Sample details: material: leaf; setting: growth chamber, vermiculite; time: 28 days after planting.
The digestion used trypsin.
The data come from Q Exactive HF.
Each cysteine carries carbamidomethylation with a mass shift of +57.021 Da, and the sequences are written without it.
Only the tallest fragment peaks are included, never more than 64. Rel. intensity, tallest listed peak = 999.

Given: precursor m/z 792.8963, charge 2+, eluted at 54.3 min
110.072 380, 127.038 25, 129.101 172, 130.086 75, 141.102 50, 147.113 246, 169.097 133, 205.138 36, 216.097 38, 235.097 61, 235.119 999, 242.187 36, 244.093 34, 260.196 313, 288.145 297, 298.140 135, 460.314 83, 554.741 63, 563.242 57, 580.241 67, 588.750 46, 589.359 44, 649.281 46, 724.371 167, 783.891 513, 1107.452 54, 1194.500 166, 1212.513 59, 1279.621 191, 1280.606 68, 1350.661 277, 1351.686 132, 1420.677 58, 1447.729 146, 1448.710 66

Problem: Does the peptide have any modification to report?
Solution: No, none.

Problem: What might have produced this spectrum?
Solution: HPAESTSATNESILK - 0.99

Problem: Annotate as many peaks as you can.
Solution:
235.12  b2+
783.89  prec-H2O++
110.07  Imm-H
260.20  y2+
288.15  b3-H2O+
1350.66  y13+
147.11  y1+
1279.62  y12+
129.10  y1-H2O+
724.37  y14++
1194.50  b12-H2O+
1447.73  y14+
298.14  internal PAE
169.10  internal PA
460.31  y4+
130.09  y1-NH3+
1212.51  b12+
1420.68  b14-H2O+
563.24  b11++
1107.45  b11-H2O+
141.10  internal PA-CO
589.36  y5+
216.10  internal TN
242.19  y2-H2O+
244.09  internal NE

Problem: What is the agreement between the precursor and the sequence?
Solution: That is an error of -0.7 ppm, since the calculated m/z is 792.8968.

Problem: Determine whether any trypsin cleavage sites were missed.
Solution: The peptide contains none.